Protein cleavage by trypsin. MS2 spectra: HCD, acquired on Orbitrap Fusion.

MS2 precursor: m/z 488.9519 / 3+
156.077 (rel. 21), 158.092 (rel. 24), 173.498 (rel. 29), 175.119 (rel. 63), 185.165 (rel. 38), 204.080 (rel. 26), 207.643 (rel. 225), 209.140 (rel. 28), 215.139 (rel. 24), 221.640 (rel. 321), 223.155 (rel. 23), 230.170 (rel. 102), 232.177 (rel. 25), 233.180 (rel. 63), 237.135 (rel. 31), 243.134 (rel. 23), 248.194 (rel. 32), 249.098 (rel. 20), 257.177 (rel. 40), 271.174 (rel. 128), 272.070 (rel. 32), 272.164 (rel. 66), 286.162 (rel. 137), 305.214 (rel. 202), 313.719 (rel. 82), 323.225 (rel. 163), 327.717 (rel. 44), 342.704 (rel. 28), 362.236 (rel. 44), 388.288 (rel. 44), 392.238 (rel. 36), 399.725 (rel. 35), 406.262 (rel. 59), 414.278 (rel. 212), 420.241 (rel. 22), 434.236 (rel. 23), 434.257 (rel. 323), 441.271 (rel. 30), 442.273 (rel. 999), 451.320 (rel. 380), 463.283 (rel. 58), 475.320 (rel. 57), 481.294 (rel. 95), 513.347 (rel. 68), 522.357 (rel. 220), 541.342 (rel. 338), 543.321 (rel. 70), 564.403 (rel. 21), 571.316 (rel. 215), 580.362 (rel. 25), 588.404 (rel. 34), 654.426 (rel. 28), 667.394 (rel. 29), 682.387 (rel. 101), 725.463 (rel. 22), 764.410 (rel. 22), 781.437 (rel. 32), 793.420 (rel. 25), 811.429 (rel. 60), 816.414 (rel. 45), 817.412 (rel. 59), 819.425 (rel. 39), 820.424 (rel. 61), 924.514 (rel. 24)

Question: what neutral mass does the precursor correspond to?
(m/z − 1.00728) × 3 = 1463.834 Da.

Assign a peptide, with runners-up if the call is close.
(tmtpro)-HVIEC(cam)AK(tmtpro)
Chance of being right: 0.98

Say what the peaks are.
215.139 int(IE-CO), 221.640 b1++, 243.134 int(IE), 271.174 b2++, 305.214 intact tag, 327.717 b3++, 392.238 b4++, 414.278 a1, 442.273 b1, 451.320 y1, 513.347 a2, 522.357 y2, 541.342 b2, 654.426 b3, 682.387 y3, 793.420 y4-H2O, 811.429 y4, 924.514 y5